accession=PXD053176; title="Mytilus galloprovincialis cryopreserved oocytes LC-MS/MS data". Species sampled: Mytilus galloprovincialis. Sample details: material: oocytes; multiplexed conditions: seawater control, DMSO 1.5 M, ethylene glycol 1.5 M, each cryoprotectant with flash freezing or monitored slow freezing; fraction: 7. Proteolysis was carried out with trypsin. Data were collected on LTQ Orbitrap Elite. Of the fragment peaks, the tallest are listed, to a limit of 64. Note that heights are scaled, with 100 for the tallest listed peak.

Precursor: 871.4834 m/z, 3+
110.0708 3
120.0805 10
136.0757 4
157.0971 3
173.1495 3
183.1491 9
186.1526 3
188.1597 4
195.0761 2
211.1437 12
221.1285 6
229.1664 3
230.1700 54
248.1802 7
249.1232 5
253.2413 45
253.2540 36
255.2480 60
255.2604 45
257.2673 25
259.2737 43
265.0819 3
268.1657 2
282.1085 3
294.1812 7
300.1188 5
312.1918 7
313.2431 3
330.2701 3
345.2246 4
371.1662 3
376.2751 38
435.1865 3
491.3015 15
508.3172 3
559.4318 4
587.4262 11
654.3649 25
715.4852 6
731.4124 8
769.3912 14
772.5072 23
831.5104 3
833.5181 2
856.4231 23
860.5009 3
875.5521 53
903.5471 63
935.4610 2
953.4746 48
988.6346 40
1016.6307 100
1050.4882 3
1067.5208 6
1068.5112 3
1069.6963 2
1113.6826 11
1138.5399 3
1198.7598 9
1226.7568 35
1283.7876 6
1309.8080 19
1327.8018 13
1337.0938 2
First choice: [+229.1629]-K[+229.1629]QGMLPLTFANPSDYDK[+229.1629] 99%
Mods: a TMT 6/10/11-plex tag on the N-terminus, a TMT 6/10/11-plex tag on K1 and a TMT 6/10/11-plex tag on K17
Explained intensity: 65%
Cleavages seen: 14 of 16
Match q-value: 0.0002
Taxon: Mytilus galloprovincialis
Neutral mass: 2611.428 Da
Stretches of unproven order: T8-A10
Explained peaks:
| m/z | ion |
|---|---|
| 376.28 | y1 |
| 491.30 | y2 |
| 654.36 | y3 |
| 769.39 | y4 |
| 856.42 | y5 |
| 953.47 | y6 |
| 1067.52 | y7 |
| 587.43 | b1 |
| 715.49 | b2 |
| 772.51 | b3 |
| 903.55 | b4 |
| 1016.63 | b5 |
| 1113.68 | b6 |
| 1226.76 | b7 |
| 935.46 | y6-H2O |
| 1050.49 | y7-NH3 |
| 1309.81 | b8-H2O |
| 559.43 | a1 |
| 875.55 | a4 |
| 988.63 | a5 |
| 183.15 | internal LP-CO |
| 211.14 | internal LP |
| 221.13 | internal TF-CO |
| 249.12 | internal TF |
| 282.11 | internal PSD-H2O |
| 294.18 | internal PLT-H2O |
| 300.12 | internal PSD |
| 312.19 | internal PLT |
| 120.08 | imm(F) |
| 136.08 | imm(Y) |
| 230.17 | tag ion |